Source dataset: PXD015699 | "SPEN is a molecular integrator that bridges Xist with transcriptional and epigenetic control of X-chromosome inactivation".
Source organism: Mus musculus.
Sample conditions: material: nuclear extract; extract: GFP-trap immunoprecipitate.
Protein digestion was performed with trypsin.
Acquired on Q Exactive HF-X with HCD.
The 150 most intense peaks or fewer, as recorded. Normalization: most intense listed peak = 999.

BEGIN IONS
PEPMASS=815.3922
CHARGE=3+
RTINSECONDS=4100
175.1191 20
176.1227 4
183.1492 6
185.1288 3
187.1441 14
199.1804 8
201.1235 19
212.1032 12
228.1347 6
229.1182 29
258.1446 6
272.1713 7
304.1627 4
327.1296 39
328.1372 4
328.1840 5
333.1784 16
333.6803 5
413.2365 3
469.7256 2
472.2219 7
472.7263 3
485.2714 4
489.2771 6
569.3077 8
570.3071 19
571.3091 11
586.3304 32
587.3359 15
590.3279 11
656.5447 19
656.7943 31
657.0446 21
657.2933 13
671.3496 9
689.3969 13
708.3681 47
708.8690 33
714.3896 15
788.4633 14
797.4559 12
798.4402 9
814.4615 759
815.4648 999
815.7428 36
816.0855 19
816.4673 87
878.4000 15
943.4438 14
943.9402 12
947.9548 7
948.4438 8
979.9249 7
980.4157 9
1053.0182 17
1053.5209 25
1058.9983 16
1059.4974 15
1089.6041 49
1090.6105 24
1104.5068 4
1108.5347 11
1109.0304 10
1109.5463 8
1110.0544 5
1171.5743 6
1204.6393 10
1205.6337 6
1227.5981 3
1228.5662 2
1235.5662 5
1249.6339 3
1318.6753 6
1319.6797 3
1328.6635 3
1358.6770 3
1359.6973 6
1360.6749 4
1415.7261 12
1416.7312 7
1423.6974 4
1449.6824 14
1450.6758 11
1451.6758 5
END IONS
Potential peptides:
1) VEVCKDESVDLEEFRNYLEK, probability 0.90
Mods: none
Theoretical neutral mass: 2443.1577 Da
Error: -1.2 ppm
Intensity explained: 5%
Bond coverage: 4 of 19
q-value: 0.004
Assigned peaks: 229.1182 -> b(2) | 201.1235 -> a(2) | 1058.9983 -> y(17)++ | 1059.4974 -> y(17)++ isotope | 943.4438 -> y(15)++ | 943.9402 -> y(15)++ isotope | 1108.5347 -> y(18)++ | 1109.0304 -> y(18)++ isotope | 258.1446 -> y(2)-H2O | 328.1840 -> b(3) | 1227.5981 -> y(9)